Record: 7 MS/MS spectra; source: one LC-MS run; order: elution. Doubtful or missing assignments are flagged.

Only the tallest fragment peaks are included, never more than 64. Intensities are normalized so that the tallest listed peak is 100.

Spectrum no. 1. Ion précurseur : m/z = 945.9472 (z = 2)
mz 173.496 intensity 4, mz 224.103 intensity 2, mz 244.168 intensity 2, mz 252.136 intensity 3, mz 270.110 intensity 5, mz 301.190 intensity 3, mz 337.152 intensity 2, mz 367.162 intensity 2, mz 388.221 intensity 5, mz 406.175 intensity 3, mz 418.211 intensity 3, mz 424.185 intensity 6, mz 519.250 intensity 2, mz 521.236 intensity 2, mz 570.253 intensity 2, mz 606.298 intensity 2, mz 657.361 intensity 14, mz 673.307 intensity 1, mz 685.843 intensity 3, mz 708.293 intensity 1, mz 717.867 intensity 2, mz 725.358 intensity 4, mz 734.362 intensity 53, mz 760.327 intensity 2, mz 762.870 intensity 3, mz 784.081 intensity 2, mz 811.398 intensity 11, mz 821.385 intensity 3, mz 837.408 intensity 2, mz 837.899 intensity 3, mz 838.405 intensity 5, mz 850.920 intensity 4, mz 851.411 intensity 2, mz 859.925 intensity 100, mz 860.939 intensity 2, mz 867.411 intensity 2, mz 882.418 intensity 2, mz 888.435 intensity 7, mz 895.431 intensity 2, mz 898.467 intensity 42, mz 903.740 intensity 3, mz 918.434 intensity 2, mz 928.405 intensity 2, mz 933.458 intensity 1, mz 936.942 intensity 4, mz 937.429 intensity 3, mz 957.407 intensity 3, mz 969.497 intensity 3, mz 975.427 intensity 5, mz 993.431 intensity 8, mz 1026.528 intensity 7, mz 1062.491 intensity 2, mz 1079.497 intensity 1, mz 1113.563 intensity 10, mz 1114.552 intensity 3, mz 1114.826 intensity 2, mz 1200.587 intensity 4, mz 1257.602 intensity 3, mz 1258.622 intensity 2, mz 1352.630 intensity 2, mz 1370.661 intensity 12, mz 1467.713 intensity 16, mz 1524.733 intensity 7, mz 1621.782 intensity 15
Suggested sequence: DGPPGPP[Oxidation]GSSGAPGSP[Oxidation]GVSGPK (0.75)
Peak annotations: y2 at 244.168, GPP internal at 252.136, b3 at 270.110, y3 at 301.190, b4 at 367.162, y4 at 388.221, b5-H2O at 406.175, b5 at 424.185, b6 at 521.236, y7 at 657.361, y16++ at 685.843, y17-H2O++ at 725.358, y17++ at 734.362, b9-H2O at 760.327, y18++ at 762.870, y19++ at 811.398, y20-H2O++ at 850.920, y20-NH3++ at 851.411, y20++ at 859.925, y21++ at 888.435, y10 at 898.467, precursor-H2O++ at 936.942, precursor-NH3++ at 937.429, y11 at 969.497, b12-H2O at 975.427, b12 at 993.431, y12 at 1026.528, y13 at 1113.563, y14 at 1200.587, y15 at 1257.602, y16 at 1370.661, y17 at 1467.713, y18 at 1524.733, y19 at 1621.782

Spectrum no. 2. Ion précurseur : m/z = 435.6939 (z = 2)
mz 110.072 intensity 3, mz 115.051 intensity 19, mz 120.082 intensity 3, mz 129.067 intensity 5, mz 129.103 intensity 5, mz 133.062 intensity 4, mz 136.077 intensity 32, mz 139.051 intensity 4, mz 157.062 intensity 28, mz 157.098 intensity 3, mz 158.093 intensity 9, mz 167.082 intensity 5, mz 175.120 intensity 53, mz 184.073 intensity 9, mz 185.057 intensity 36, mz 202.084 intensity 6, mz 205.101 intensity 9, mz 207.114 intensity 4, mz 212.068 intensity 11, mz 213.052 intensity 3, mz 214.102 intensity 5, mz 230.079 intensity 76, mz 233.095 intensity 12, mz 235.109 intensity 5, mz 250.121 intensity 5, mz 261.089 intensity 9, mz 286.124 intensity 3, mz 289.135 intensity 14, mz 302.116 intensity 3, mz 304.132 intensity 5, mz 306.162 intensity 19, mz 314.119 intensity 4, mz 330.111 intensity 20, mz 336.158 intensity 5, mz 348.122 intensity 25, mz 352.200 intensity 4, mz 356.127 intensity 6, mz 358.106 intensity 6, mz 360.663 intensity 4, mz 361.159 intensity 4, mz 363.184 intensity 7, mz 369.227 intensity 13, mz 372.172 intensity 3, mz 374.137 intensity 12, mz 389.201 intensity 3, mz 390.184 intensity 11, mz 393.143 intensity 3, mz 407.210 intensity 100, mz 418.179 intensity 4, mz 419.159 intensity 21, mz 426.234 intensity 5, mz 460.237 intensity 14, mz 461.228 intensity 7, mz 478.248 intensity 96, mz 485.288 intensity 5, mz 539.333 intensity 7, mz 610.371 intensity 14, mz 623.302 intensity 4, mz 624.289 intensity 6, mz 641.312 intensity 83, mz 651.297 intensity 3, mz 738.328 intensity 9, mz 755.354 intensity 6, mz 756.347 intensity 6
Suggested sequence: N[Deamidated]NYATMR (0.90); NN[Deamidated]YATMR (0.10)
Backbone bonds with an ion: 6 of 6
Peak annotations under the best match: imm Y at 136.077, y1-NH3 at 158.093, y1 at 175.120, a2 at 202.084, TM-CO internal at 205.101, YA-CO internal at 207.114, b2-H2O at 212.068, b2-NH3 at 213.052, b2 at 230.079, TM internal at 233.095, YA internal at 235.109, ATM-H2O internal at 286.124, y2-NH3 at 289.135, ATM internal at 304.132, y2 at 306.162, YAT internal at 336.158, y3-H2O at 389.201, y3-NH3 at 390.184, b3 at 393.143, y3 at 407.210, y4-H2O at 460.237, y4 at 478.248, y5-H2O at 623.302, y5-NH3 at 624.289, y5 at 641.312, y6-NH3 at 738.328, y6 at 755.354

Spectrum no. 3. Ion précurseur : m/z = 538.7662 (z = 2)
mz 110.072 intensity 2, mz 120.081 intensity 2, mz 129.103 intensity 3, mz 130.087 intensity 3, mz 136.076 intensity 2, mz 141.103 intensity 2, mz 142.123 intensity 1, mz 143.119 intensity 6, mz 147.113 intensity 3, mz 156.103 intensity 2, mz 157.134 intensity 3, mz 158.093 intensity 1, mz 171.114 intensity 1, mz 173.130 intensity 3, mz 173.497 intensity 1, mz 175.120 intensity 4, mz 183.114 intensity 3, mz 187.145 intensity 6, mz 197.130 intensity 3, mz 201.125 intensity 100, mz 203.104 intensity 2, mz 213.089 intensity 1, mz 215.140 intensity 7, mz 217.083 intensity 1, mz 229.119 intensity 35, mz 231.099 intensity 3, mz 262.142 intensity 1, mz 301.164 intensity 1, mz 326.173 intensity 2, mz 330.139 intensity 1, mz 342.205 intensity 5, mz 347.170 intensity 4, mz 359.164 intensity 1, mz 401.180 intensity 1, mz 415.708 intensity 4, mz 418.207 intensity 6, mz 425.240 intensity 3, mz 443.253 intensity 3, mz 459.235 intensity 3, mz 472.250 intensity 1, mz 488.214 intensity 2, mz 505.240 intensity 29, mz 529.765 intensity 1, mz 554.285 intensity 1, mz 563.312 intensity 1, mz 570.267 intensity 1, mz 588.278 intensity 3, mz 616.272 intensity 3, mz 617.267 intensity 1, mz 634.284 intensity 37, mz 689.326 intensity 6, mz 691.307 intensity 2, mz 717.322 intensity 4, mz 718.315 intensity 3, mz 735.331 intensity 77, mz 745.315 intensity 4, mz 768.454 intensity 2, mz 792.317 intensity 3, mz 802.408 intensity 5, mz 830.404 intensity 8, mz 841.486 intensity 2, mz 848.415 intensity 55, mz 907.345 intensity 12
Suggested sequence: DILTESAGS[Formyl]R (0.90)
Backbone bonds with an ion: 7 of 9
Peak annotations: y1-NH3 at 158.093, y1 at 175.120, LT-CO internal at 187.145, LT-H2O internal at 197.130, a2 at 201.125, TE-CO internal at 203.104, TE-H2O internal at 213.089, LT internal at 215.140, ES internal at 217.083, b2 at 229.119, TE internal at 231.099, y3-NH3 at 330.139, b3 at 342.205, y3 at 347.170, y7-H2O++ at 359.164, y4-NH3 at 401.180, y8-H2O++ at 415.708, y4 at 418.207, b4-H2O at 425.240, b4 at 443.253, y9-H2O++ at 472.250, y5-NH3 at 488.214, y5 at 505.240, precursor-H2O++ at 529.765, b5-H2O at 554.285, y6-H2O at 616.272, y6 at 634.284, y7-H2O at 717.322, y7 at 735.331, y8-H2O at 830.404, y8 at 848.415

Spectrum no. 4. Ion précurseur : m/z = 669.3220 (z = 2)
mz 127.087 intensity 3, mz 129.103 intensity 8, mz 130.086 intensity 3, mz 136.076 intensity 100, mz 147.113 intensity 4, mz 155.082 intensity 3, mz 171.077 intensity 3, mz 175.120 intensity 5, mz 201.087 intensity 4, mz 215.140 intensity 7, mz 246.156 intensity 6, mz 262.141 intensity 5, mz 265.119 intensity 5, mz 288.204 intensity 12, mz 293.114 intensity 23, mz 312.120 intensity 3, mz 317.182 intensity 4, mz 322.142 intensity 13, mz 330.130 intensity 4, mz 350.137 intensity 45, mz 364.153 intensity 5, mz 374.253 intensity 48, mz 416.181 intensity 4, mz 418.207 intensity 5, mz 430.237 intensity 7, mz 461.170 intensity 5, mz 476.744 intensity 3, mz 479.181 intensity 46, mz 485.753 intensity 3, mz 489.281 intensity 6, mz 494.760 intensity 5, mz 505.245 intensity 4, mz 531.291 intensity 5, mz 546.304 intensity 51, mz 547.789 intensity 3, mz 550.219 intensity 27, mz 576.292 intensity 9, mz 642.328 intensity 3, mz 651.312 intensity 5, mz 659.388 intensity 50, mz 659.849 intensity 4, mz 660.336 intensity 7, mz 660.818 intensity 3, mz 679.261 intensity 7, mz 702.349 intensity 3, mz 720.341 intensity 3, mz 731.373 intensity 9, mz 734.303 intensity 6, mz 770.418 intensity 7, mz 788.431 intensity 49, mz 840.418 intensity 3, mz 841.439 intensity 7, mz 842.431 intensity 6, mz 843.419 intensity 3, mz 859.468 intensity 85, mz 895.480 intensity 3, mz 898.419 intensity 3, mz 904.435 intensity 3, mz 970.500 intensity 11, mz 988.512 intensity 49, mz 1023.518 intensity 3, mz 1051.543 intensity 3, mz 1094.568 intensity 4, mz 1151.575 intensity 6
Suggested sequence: [Formyl]-SAYEAELGDARK (0.85)
Backbone bonds with an ion: 9 of 11
Peak annotations: y1-H2O at 129.103, y1-NH3 at 130.086, imm Y at 136.076, y1 at 147.113, EA internal at 201.087, YE-CO internal at 265.119, YE internal at 293.114, EAE-H2O internal at 312.120, a3 at 322.142, EAE internal at 330.130, b3 at 350.137, AYE internal at 364.153, y3 at 374.253, y8++ at 430.237, b4-H2O at 461.170, b4 at 479.181, y9-H2O++ at 485.753, y4 at 489.281, y9++ at 494.760, y5 at 546.304, b5 at 550.219, y10++ at 576.292, y6 at 659.388, precursor-NH3++ at 660.818, b6 at 679.261, y7-H2O at 770.418, y7 at 788.431, y8 at 859.468, y9-H2O at 970.500, y9 at 988.512, y10 at 1151.575

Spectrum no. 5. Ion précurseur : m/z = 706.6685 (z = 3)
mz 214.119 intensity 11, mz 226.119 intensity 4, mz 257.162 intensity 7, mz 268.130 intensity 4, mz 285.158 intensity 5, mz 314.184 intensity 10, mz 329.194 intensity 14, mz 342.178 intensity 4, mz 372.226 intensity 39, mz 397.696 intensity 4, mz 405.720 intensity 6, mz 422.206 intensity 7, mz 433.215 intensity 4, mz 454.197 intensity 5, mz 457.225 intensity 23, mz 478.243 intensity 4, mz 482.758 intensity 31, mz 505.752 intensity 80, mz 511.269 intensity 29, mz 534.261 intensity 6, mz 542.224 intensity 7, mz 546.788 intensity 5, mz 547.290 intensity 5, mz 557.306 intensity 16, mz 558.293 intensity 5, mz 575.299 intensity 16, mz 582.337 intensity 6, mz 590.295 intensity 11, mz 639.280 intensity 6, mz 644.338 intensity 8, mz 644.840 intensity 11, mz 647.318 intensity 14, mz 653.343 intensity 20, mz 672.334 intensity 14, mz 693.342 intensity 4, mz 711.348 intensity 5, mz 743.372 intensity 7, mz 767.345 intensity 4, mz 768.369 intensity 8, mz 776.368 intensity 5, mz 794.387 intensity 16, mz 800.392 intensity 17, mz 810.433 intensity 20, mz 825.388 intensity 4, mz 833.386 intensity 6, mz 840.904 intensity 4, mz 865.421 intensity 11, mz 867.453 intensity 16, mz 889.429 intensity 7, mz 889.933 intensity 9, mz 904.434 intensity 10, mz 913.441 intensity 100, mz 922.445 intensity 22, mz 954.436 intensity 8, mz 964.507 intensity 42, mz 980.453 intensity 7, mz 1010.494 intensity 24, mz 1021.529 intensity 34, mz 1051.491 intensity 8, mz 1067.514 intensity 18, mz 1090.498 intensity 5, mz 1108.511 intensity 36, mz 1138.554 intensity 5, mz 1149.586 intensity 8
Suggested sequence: GEPGPP[Oxidation]GPAGFAGPP[Oxidation]GADGQPGAK (0.50); GEP[Oxidation]GPPGPAGFAGPP[Oxidation]GADGQPGAK (0.10)
Peak annotations under the best match: QP internal at 226.119, y3-H2O at 257.162, GPP[Oxidation] internal at 268.130, y4 at 372.226, PGPP[Oxidation]G internal at 422.206, PP[Oxidation]GAD internal at 454.197, y10++ at 457.225, y11++ at 505.752, y12++ at 534.261, P[Oxidation]GADGQ internal at 542.224, y6 at 557.306, y7 at 672.334, y8 at 743.372, b9 at 776.368, y9 at 800.392, b10 at 833.386, y19++ at 840.904, y20++ at 889.429, y20++ isotope at 889.933, y10 at 913.441, b11 at 980.453, y11 at 1010.494, b12 at 1051.491, y12 at 1067.514, b13-H2O at 1090.498, b13 at 1108.511, y13 at 1138.554

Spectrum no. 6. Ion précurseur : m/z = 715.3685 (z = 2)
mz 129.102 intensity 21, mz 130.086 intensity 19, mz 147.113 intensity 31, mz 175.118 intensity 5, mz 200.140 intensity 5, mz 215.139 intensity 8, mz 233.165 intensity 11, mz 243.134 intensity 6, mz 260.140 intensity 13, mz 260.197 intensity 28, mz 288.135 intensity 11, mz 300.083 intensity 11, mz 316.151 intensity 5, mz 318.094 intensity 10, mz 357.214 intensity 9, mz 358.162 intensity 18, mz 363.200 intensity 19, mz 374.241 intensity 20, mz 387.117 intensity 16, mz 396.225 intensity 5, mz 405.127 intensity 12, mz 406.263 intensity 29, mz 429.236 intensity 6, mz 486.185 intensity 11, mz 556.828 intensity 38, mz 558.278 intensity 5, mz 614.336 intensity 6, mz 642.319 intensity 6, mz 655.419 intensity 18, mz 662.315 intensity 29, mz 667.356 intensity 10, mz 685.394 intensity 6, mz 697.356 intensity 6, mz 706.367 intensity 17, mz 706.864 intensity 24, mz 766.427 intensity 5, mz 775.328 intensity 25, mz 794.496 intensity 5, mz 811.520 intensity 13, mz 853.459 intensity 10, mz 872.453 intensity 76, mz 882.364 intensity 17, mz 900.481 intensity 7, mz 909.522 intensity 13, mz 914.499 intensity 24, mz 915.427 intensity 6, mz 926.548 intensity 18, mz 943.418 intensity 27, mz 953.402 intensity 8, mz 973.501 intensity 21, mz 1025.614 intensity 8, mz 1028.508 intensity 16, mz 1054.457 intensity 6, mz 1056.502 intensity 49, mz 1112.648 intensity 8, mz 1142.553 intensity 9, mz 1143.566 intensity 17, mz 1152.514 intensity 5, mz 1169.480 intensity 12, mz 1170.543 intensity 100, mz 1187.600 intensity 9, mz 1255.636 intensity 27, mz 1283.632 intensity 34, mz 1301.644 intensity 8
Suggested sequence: [Formyl]-SSDSVDRPALNLK (0.65); S[Formyl]SDSVDRPALNLK (0.10); SS[Formyl]DSVDRPALNLK (0.10)
Peak annotations under the best match: y1-H2O at 129.102, y1-NH3 at 130.086, y1 at 147.113, y2 at 260.197, b3-H2O at 300.083, b3 at 318.094, y3-NH3 at 357.214, y3 at 374.241, b4-H2O at 387.117, PALN internal at 396.225, b4 at 405.127, y7++ at 406.263, b5-H2O at 486.185, y10++ at 556.828, y11++ at 614.336, b12++ at 642.319, y6 at 655.419, precursor-H2O++ at 706.367, precursor-NH3++ at 706.864, b7 at 775.328, y7-NH3 at 794.496, y7 at 811.520, y8-NH3 at 909.522, a9 at 915.427, y8 at 926.548, b9 at 943.418, y9 at 1025.614, a10 at 1028.508, b10 at 1056.502, y10 at 1112.648, a11 at 1142.553, b11 at 1170.543, a12 at 1255.636, b12 at 1283.632

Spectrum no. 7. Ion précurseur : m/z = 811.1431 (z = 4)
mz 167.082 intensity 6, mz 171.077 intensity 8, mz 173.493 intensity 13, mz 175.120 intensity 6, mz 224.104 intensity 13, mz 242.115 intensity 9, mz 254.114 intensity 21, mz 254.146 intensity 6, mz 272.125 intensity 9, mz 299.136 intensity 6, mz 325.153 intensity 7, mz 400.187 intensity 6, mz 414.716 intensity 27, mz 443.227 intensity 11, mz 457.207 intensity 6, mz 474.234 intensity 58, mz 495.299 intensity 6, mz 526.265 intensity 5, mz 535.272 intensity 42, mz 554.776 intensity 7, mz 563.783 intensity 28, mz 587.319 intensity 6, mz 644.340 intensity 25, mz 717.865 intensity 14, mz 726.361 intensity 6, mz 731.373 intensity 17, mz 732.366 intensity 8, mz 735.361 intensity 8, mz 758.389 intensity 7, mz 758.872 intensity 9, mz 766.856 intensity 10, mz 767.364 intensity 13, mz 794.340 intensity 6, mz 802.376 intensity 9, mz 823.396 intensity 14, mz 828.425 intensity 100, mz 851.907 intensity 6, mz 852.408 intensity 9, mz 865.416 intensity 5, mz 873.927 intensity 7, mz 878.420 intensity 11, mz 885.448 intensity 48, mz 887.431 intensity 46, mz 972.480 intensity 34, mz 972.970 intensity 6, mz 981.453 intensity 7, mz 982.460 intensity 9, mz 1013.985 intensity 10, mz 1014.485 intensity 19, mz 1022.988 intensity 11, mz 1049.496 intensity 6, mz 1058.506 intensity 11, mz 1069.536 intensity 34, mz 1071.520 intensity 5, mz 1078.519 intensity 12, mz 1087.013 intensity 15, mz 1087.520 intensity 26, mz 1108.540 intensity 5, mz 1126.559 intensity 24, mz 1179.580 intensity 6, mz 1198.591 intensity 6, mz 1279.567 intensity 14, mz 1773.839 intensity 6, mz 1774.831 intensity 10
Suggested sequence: GPSGP[Oxidation]P[Oxidation]GPDGNKGEPGVLGAP[Oxidation]GTAGPSGPSGLP[Oxidation]GER (0.30); GPSGPP[Oxidation]GP[Oxidation]DGNKGEPGVLGAP[Oxidation]GTAGPSGPSGLP[Oxidation]GER (0.30); GPSGPP[Oxidation]GPDGNKGEP[Oxidation]GVLGAP[Oxidation]GTAGPSGPSGLP[Oxidation]GER (0.05)
Peak annotations under the best match: GP[Oxidation] internal at 171.077, y1 at 175.120, b3-H2O at 224.104, b3 at 242.115, P[Oxidation]GT-H2O internal at 254.114, P[Oxidation]GT internal at 272.125, b4 at 299.136, P[Oxidation]GTAG internal at 400.187, y8++ at 414.716, y9++ at 443.227, y4-NH3 at 457.207, y4 at 474.234, PGVLGA internal at 495.299, y11-H2O++ at 526.265, y11++ at 535.272, y12-H2O++ at 554.776, y12++ at 563.783, y5 at 587.319, y6 at 644.340, y7 at 731.373, b17++ at 766.856, b17++ isotope at 767.364, b9 at 794.340, b18++ at 823.396, y8 at 828.425, b19++ at 851.907, b19++ isotope at 852.408, b20-H2O++ at 878.420, y9 at 885.448, b20++ at 887.431, y10 at 972.480, b23-H2O++ at 1013.985, b23-NH3++ at 1014.485, b23++ at 1022.988, b24-H2O++ at 1049.496, b24++ at 1058.506, y11 at 1069.536, b25++ at 1087.013, b25++ isotope at 1087.520, y12-H2O at 1108.540, y12 at 1126.559, y13-H2O at 1179.580, b14 at 1279.567, b20 at 1773.839, b20 isotope at 1774.831

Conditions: Source organism: Sus scrofa. Experimental condition: material: vocal fold; treatment: decellularized. The enzyme used for digestion was trypsin. Source instrument: Orbitrap Fusion.